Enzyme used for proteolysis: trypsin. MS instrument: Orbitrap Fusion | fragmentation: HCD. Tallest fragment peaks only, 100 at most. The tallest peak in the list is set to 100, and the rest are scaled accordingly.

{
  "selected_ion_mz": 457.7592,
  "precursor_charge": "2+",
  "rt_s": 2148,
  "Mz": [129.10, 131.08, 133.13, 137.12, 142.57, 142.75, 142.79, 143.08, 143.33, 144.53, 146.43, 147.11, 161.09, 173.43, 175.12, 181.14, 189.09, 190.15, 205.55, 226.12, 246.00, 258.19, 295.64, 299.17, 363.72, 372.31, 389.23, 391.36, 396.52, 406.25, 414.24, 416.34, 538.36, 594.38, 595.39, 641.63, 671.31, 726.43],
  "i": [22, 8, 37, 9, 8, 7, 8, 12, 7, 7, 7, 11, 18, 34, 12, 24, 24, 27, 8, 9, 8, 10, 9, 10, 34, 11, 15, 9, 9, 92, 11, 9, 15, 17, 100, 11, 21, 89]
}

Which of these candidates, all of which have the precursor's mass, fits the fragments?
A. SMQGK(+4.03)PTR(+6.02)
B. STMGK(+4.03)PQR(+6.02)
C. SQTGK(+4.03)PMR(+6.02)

B: STMGK(+4.03)PQR(+6.02). Matches (b and y ions) = 2 for A, 8 for B and 2 for C.

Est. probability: 0.99
Fragment matches:
mz,ion
161.09,a2
181.14,y1
189.09,b2
190.15,int(GK(+4.03))
226.12,int(PQ)
363.72,y6^2
389.23,y3-NH3
406.25,y3
414.24,y7^2
538.36,y4
595.39,y5
726.43,y6